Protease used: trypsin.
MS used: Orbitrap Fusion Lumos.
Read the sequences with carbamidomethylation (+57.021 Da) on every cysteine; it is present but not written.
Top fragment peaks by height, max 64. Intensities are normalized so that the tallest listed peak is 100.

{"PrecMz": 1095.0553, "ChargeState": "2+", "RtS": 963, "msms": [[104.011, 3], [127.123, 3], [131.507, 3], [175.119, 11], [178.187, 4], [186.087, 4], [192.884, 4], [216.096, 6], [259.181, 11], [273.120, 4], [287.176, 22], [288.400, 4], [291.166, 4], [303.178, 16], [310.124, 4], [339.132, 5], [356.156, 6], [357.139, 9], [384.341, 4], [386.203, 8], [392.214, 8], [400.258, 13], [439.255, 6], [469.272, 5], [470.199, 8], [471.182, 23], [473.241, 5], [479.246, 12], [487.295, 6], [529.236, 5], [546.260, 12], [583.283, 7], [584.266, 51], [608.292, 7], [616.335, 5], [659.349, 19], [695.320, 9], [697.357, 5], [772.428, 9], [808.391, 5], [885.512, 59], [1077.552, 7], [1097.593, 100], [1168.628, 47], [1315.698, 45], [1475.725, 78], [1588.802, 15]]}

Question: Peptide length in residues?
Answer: The peptide has 19 residues.

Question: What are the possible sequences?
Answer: QSSANLLCFAPDLIINEQR (0.99)

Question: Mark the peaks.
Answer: y1 = 175.119; int(AN) = 186.087; b2 = 216.096; int(SAN) = 273.120; y2 = 303.178; b4-18 = 356.156; b4-17 = 357.139; int(SANL) = 386.203; int(PDLI) = 439.255; b5-18 = 470.199; b5-17 = 471.182; y4-17 = 529.236; y4 = 546.260; b6-18 = 583.283; b6-17 = 584.266; y5 = 659.349; y6 = 772.428; y7 = 885.512; y9 = 1097.593; y10 = 1168.628; y11 = 1315.698; y12 = 1475.725; y13 = 1588.802

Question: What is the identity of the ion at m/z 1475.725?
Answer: m/z 1475.725 is identified as y12, representing the last 12 residues (CFAPDLIINEQR), charge 1+.

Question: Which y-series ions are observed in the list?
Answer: y1, y2, y4, y5, y6, y7, y9, y10, y11, y12 and y13.

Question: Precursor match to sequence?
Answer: Referenced to the computed m/z of 1095.0546, the error is +0.6 ppm.